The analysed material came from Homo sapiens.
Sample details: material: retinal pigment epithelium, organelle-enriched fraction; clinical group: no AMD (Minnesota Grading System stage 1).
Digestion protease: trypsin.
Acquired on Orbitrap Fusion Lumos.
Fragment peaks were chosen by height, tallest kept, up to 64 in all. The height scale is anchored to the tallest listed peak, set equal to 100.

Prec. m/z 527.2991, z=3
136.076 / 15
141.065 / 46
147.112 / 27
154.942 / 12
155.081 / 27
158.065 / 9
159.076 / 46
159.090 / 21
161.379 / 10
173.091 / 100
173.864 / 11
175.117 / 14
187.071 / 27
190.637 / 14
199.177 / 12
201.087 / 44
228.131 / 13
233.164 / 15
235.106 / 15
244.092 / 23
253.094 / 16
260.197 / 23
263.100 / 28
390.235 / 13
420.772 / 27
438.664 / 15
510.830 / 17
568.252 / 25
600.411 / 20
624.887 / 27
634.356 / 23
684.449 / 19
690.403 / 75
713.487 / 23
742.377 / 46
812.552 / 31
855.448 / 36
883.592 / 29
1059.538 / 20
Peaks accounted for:
147.112 → y1 +K
260.197 → y2 +I
600.411 → y5 +LQV
713.487 → y6 +L
812.552 → y7 +V
883.592 → y8 +A
510.830 → y9++ +H
624.887 → y11++ +LD
690.403 → y12++ +M
201.087 → b2 +AE
173.091 → a2
228.131 → internal QV
253.094 → internal DH
Candidate: AEMLDHAVLLQVIK (confidence 99%)
Mods: none; Calculated mass: 1578.8803 Da; Matched intensity: 44%; Bond coverage: 9 of 13; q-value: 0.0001; Protein match: Solute carrier family 38 member 10 (SLC38A10, Q9HBR0)